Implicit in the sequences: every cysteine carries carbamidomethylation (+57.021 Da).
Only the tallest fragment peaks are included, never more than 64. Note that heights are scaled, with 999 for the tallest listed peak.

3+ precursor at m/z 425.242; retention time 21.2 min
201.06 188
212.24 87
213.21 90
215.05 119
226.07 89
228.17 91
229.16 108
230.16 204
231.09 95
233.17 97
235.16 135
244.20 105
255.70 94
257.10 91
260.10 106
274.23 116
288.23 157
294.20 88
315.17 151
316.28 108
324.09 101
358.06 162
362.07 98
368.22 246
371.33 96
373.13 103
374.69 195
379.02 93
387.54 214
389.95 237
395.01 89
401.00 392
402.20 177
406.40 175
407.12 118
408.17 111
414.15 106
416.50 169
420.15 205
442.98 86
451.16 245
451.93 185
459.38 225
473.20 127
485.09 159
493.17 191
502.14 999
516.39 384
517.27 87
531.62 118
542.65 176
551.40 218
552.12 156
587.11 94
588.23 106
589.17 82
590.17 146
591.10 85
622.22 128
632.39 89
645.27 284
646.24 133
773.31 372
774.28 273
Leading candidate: GDVTKKEDLLR
Assignment confidence: 0.99
Competing matches: n/a
Modified residues: none | Chemical formula: C54H96N16O19 | Share of listed intensity explained: 33% | Protein match: Putative oxidoreductase YtkK (ytkK, O34308) | Position in protein: 58-68 | Precursor neutral mass: 1272.704 Da
Annotation:
288.23: y2
401.00: y3
516.39: y4
645.27: y5
773.31: y6
451.16: y7 2+
502.14: y8 2+
551.40: y9 2+
373.13: b4
315.17: b6 2+
517.27: y4 M+1
646.24: y5 M+1

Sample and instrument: The sample derives from Bacillus subtilis subsp. subtilis NCIB 3610 = ATCC 6051 = DSM 10. Time-resolved study of metabolic remodeling during pellicle biofilm development in Bacillus subtilis, combining metabolomics, transcriptomics and proteomics. Biofilm cells were sampled at time points from 8 to 32 hours of growth; these runs are proteomic analyses of late biofilm time points. Recorded for this sample: strain: NCIB 3610; material: pellicle biofilm cells; time: 32 h. Digested with trypsin. Fragmented using HCD. Fragment m/z values are accurate only to about 0.5.